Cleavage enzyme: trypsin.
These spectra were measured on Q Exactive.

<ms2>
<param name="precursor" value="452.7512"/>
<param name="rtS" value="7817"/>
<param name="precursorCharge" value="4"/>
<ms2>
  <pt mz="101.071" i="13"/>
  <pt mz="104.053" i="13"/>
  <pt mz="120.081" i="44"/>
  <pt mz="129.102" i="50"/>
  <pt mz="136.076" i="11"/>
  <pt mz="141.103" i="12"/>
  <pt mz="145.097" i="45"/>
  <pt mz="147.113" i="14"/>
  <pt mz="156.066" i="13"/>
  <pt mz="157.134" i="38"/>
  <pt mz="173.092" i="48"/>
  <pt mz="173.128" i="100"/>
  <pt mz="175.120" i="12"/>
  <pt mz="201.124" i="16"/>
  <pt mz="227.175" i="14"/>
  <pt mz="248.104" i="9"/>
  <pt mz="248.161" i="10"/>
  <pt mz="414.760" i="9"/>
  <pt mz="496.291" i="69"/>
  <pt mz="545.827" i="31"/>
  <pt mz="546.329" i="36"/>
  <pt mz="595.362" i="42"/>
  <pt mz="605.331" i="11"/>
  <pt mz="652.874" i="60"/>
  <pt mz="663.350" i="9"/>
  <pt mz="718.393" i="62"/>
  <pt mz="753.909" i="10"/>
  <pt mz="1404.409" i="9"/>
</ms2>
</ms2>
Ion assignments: immonium Q 101.07; immonium M 104.05; immonium Y 136.08; internal-TA-28 145.10; internal-TA 173.09; a2 173.13; y1 175.12; b2 201.12; y7(2+) 414.76; y8(2+) 496.29; y9(2+) 545.83; y9(2+) iso1 546.33; y10(2+) 595.36; y11(2+) 652.87; y12(2+) 718.39; y13(2+) 753.91
What it could be:
1) TVTAMDVVYALKRQGR - 99%
Chemical formula: C78H134N24O23S
Backbone bonds with an ion: 9 of 15
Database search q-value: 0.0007
Stretches of unproven order: T1-V2, A10-G15